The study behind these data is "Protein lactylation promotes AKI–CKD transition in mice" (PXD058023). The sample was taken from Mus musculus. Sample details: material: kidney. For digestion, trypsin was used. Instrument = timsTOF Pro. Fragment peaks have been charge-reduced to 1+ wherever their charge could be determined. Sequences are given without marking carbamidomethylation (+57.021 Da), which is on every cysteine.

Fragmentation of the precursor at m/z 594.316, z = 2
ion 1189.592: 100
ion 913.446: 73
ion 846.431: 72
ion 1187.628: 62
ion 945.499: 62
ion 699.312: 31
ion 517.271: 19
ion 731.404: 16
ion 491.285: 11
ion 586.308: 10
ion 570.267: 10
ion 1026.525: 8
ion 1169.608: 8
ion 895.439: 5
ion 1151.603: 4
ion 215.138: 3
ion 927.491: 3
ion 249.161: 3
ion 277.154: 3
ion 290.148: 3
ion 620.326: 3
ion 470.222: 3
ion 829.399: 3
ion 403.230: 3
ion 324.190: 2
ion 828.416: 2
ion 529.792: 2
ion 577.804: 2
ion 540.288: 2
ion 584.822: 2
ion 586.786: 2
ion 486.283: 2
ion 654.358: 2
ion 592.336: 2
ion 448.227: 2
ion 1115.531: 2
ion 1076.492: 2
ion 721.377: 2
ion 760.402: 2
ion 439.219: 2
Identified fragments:
290.148 → y2
403.230 → y3
517.271 → y4
731.404 → y5
846.431 → y6
945.499 → y7
529.792 → y8^2
828.416 → y6-H2O
829.399 → y6-NH3
927.491 → y7-H2O
324.190 → b3-H2O
439.219 → b4-H2O
215.138 → a2
1187.628 → p
Proposed sequence: ELVDK[hydroxyisobutyryl]NIDR
Reliability: 90%
Mods: hydroxyisobutyrylation on K5; Molecular formula: C50H86N14O19; Protein: Protein YIF1B (Yif1b, Q9CX30); Residues: 91-99; Neutral mass: 1186.617 Da